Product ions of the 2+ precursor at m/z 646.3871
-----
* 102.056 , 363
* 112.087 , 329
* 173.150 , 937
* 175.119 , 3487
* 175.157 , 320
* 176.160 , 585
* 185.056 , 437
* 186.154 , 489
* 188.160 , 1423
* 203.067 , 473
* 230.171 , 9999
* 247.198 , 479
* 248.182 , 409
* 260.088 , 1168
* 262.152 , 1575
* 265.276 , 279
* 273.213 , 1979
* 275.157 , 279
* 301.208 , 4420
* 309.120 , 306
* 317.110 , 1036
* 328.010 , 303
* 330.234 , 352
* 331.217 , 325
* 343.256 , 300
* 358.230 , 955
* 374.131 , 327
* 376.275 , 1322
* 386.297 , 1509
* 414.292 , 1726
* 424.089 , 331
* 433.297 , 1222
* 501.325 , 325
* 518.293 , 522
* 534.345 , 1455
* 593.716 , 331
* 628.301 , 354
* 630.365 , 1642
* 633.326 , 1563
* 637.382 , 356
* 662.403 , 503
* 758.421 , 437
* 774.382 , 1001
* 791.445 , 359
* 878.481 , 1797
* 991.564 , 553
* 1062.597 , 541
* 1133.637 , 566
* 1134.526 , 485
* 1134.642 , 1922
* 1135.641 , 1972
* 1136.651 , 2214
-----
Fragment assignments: 102.056: imm. E, 230.171: intact tag, 273.213: a1, 301.208: b1, 376.275: y1, 386.297: a2, 414.292: b2, 433.297: y2, 501.325: b3, 534.345: y3, 630.365: b4, 637.382: prec-H2O^2, 662.403: y4, 758.421: b5, 791.445: y5, 878.481: y6, 991.564: y7
Putative peptide: [TMT6plex]-AISEQTGK[TMT6plex]
Est. probability: 0.99
Close rivals: none
Calculated monoisotopic mass: 1290.7549 Da; Precursor mass error: +3.7 ppm; Intensity explained: 51%; Backbone bonds with an ion: 7 of 7; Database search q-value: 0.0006; Protein match: ATP-citrate synthase (Acly, Q91V92); Taxon: Mus musculus; Order not shown by the fragments: none

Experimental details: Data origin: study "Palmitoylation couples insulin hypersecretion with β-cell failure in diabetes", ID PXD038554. Source species: Mus musculus. The study asks how the depalmitoylation enzyme APT1 (Lypla1) shapes insulin secretion and β-cell failure in diabetes. Palmitoylated proteins were enriched by acyl-resin assisted capture from pancreatic islets of APT1 global knockout mice and profiled by TMT-labelled proteomics to find APT1 substrates, leading to Scamp1. Sample conditions: material: pancreatic islets; extract: acyl-RAC palmitoylated protein enrichment. Enzyme: trypsin. These spectra were measured on Q Exactive HF.